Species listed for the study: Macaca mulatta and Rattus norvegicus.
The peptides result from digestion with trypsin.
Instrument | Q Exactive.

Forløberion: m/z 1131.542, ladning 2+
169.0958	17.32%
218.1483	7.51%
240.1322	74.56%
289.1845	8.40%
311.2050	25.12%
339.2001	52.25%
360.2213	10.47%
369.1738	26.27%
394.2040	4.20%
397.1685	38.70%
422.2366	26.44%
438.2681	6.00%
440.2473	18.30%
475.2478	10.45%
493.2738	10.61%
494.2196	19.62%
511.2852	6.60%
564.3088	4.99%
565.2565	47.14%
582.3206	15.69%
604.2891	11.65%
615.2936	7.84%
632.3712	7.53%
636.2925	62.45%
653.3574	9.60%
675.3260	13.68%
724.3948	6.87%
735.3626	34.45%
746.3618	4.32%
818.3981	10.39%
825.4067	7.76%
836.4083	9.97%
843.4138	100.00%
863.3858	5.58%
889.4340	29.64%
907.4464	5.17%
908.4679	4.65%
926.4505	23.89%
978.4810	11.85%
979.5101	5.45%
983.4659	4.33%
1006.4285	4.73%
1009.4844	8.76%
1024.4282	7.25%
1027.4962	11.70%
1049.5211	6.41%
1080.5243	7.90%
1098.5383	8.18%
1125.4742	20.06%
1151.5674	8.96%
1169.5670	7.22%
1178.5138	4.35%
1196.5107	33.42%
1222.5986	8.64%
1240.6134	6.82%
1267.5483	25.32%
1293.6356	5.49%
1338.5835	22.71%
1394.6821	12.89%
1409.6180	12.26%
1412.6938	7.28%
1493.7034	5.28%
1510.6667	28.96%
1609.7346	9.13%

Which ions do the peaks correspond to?
y2 +AK at 218.1483 | y3 +A at 289.1845 | y4 +A at 360.2213 | y5 +D at 475.2478 | y6 +E at 604.2891 | y7 +A at 675.3260 | y8 +A at 746.3618 | y9 +P at 843.4138 | y10 +T[Phospho] at 1024.4282 | y11 +T at 1125.4742 | y12 +A at 1196.5107 | y13 +A at 1267.5483 | y14 +A at 1338.5835 | y15 +A at 1409.6180 | y16 +T at 1510.6667 | y17 +V at 1609.7346 | y9-H2O at 825.4067 | y10-H3PO4 at 926.4505 | y11-H3PO4 at 1027.4962 | y12-H3PO4 at 1098.5383 | y13-H3PO4 at 1169.5670 | y14-H3PO4 at 1240.6134 | y16-H3PO4 at 1412.6938 | b4-NH3 at 397.1685 | b5-NH3 at 494.2196 | b6-NH3 at 565.2565 | b7-NH3 at 636.2925 | b8-NH3 at 735.3626 | b9-NH3 at 836.4083 | b10-NH3 at 907.4464 | b11-NH3 at 978.4810 | b12-NH3 at 1049.5211 | internal-PA at 169.0958 | internal-PAA at 240.1322 | internal-VPAA at 339.2001 | internal-PAAE at 369.1738 | internal-PAAVT at 440.2473 | internal-PAAVTA at 511.2852

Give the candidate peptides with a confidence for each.
QADVPAAVTAAAATT[Phospho]PAAEDAAAK
Confidence: 99%